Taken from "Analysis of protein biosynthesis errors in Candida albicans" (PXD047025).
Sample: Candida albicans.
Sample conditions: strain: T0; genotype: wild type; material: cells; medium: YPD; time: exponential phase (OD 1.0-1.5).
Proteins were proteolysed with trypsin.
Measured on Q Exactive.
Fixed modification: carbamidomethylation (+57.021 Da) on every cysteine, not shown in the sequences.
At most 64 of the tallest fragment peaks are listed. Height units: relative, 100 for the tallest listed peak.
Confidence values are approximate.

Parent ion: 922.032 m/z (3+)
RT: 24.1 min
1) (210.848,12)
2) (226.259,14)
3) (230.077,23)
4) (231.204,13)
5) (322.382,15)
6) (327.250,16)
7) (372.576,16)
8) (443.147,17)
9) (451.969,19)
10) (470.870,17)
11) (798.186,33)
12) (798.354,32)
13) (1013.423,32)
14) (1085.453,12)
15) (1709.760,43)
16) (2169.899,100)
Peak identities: {"798.354": "y15++", "1013.423": "y19++", "2169.899": "y21 +GS", "1085.453": "y21++", "230.077": "b2 +DN"}
Candidates:
1. DNDSYGSSNNDSYGSSKTDSYGSSNR - 60%
2. something else - 40%
Measured neutral mass: 2763.074 Da